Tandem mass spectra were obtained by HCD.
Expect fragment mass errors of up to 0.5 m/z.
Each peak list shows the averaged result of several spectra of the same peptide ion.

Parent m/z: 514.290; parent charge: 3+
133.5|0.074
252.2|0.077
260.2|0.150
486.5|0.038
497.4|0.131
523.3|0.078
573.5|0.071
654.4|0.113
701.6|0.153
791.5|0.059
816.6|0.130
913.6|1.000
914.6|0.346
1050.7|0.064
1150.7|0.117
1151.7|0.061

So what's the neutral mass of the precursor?
Neutral mass: 1539.848 Da; formula: (m/z − 1.00728) × 3.

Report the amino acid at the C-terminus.
The residue is lysine (K).

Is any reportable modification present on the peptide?
None.

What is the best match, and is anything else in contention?
MFVLHPDGASLLLK (high, 99%)

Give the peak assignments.
y9: 913.6
y9 M+1: 914.6
y7: 701.6
y2: 260.2
y8: 816.6
b11-H2O: 1150.7
y5: 573.5
y10: 1050.7
b11-H2O M+1: 1151.7
y4: 486.5

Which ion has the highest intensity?
At m/z 913.6: y9, corresponding to the last 9 residues (PDGASLLLK), charge 1+.

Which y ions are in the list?
y2, y4, y5, y7, y8, y9 and y10.

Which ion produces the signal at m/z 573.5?
m/z 573.5 is labelled y5, which refers to the last 5 residues (SLLLK), charge 1+.